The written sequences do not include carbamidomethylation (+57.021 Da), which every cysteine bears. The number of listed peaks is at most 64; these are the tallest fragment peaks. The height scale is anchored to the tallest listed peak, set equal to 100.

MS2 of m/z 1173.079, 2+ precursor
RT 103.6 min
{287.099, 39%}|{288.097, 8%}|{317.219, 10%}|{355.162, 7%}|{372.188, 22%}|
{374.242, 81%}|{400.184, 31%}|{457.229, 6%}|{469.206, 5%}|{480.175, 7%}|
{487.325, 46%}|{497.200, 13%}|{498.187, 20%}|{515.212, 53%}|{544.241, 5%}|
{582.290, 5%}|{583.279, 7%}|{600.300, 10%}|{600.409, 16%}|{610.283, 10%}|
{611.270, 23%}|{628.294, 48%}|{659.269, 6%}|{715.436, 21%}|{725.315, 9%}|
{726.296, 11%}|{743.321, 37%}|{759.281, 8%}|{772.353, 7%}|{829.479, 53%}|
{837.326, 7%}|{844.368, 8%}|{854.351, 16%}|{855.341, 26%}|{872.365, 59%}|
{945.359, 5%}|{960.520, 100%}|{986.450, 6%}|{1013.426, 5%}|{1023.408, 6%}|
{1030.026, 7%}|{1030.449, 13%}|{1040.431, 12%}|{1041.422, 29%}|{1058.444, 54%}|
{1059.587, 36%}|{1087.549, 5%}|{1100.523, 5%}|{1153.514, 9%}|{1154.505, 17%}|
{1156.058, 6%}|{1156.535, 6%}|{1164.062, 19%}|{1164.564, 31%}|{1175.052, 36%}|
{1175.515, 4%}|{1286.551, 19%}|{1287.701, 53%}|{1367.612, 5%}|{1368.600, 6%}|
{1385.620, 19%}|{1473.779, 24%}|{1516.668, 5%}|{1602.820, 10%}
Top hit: DGNIDLDEWLDVMNDIIGGLK 99%
Mods: none; Elemental formula: C102H161N25O36S; Calculated mass: 2344.1257 Da; Share of listed intensity explained: 88%; Bonds covered: 15 of 20; Order not shown by the fragments: D1-N3, L10-D11, G19-K21
Interpreted peaks:
{287.099, 39%} = b3|{288.097, 8%} = ?|{317.219, 10%} = y3|{355.162, 7%} = ?|{372.188, 22%} = a4|
{374.242, 81%} = y4|{400.184, 31%} = b4|{457.229, 6%} = IDLD internal|{469.206, 5%} = ?|{480.175, 7%} = ?|
{487.325, 46%} = y5|{497.200, 13%} = b5-H2O|{498.187, 20%} = b5-NH3|{515.212, 53%} = b5|{544.241, 5%} = LDEW internal|
{582.290, 5%} = ?|{583.279, 7%} = ?|{600.300, 10%} = a6|{600.409, 16%} = y6|{610.283, 10%} = b6-H2O|
{611.270, 23%} = b6-NH3|{628.294, 48%} = b6|{659.269, 6%} = ?|{715.436, 21%} = y7|{725.315, 9%} = b7-H2O|
{726.296, 11%} = b7-NH3|{743.321, 37%} = b7|{759.281, 8%} = ?|{772.353, 7%} = ?|{829.479, 53%} = y8|
{837.326, 7%} = ?|{844.368, 8%} = a8|{854.351, 16%} = b8-H2O|{855.341, 26%} = b8-NH3|{872.365, 59%} = b8|
{945.359, 5%} = ?|{960.520, 100%} = y9|{986.450, 6%} = ?|{1013.426, 5%} = ?|{1023.408, 6%} = ?|
{1030.026, 7%} = y18++|{1030.449, 13%} = a9|{1040.431, 12%} = b9-H2O|{1041.422, 29%} = b9-NH3|{1058.444, 54%} = b9|
{1059.587, 36%} = y10|{1087.549, 5%} = ?|{1100.523, 5%} = ?|{1153.514, 9%} = b10-H2O|{1154.505, 17%} = b10-NH3|
{1156.058, 6%} = ?|{1156.535, 6%} = ?|{1164.062, 19%} = parent-H2O++|{1164.564, 31%} = parent-NH3++|{1175.052, 36%} = ?|
{1175.515, 4%} = ?|{1286.551, 19%} = b11|{1287.701, 53%} = y12|{1367.612, 5%} = b12-H2O|{1368.600, 6%} = b12-NH3|
{1385.620, 19%} = b12|{1473.779, 24%} = y13|{1516.668, 5%} = b13|{1602.820, 10%} = y14

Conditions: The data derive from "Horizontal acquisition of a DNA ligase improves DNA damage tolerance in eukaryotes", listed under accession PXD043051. In terms of species, the sample is from Adineta vaga. Sample details: material: whole animal soluble protein extract. Cleavage enzyme: trypsin. MS/MS acquired on timsTOF Pro.